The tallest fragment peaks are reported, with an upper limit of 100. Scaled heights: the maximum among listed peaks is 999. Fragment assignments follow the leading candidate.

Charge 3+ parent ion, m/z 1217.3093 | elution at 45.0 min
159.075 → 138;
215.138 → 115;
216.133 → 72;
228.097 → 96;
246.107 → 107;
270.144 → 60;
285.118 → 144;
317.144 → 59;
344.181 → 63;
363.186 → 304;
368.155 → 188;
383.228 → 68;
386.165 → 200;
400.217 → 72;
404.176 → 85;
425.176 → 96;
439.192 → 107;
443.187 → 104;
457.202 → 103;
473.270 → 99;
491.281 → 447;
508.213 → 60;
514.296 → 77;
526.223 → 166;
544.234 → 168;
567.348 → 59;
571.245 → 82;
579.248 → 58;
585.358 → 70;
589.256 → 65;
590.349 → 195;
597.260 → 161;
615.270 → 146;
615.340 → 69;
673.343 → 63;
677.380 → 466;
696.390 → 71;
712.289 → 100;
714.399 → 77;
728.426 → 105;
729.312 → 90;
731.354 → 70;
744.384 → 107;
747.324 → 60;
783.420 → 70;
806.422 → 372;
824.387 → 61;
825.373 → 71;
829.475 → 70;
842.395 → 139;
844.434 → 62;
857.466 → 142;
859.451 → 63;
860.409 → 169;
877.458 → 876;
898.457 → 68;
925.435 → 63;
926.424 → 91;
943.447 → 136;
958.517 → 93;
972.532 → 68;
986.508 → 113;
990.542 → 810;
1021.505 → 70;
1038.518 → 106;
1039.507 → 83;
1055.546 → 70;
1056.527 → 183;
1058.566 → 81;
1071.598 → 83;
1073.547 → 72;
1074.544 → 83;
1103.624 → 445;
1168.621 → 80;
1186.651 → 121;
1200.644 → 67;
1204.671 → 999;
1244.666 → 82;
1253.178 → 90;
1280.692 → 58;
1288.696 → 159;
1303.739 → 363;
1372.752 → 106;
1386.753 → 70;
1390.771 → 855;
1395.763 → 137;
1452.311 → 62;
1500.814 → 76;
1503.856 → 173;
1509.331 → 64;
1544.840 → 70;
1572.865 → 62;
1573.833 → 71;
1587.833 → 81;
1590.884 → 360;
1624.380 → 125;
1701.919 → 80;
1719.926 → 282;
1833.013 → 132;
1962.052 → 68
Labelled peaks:
- 159.075: b2
- 215.138: int LT
- 216.133: int SK
- 228.097: b3-18
- 246.107: b3
- 285.118: b4-18
- 317.144: int ASGT
- 344.181: int LTE
- 363.186: y3
- 386.165: b5-18
- 400.217: int TANL
- 404.176: b5
- 443.187: b6-18
- 473.270: y4-18
- 491.281: y4
- 544.234: b7-18
- 590.349: y5
- 615.270: b8-18
- 677.380: y6
- 729.312: b9-18
- 747.324: b9
- 806.422: y7
- 842.395: b10-18
- 859.451: y8-18
- 860.409: b10
- 877.458: y8
- 943.447: b11-18
- 972.532: y9-18
- 990.542: y9
- 1056.527: b12-18
- 1074.544: b12
- 1103.624: y10
- 1186.651: y11-18
- 1204.671: y11
- 1244.666: y23-17^2+
- 1253.178: y23^2+
- 1288.696: y24^2+
- 1303.739: y12
- 1372.752: y13-18
- 1386.753: y26-18^2+
- 1390.771: y13
- 1395.763: y26^2+
- 1452.311: y27^2+
- 1500.814: y28-17^2+
- 1503.856: y14
- 1509.331: y28^2+
- 1544.840: y29^2+
- 1572.865: y15-18
- 1587.833: b17
- 1590.884: y15
- 1701.919: y16-18
- 1719.926: y16
- 1833.013: y17
- 1962.052: y18
Likeliest peptide: SASGTGTANLTIANSKLTEIESLSVTLLAESVKSEK - 0.99
Mods: none | Elemental formula: C155H269N41O59 | Theoretical neutral mass: 3648.9309 Da | Precursor error: -6.8 ppm | Explained intensity: 74% | Cleavages seen: 26 of 35 | Source protein: Lipid/polyisoprenoid-binding YceI-like domain-containing protein (Fjoh_1780, A5FJ04) | Precursor neutral mass: 3648.906 Da

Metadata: Sample source (organism): Flavobacterium johnsoniae UW101. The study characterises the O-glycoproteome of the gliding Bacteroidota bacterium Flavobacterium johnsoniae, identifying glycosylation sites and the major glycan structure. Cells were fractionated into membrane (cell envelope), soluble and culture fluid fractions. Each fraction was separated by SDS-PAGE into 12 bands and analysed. Recorded for this sample: strain: UW101; material: soluble fraction; extract: SDS-PAGE gel bands, trypsin digest. Protein digestion was performed with trypsin. Instrument: Orbitrap Fusion Lumos.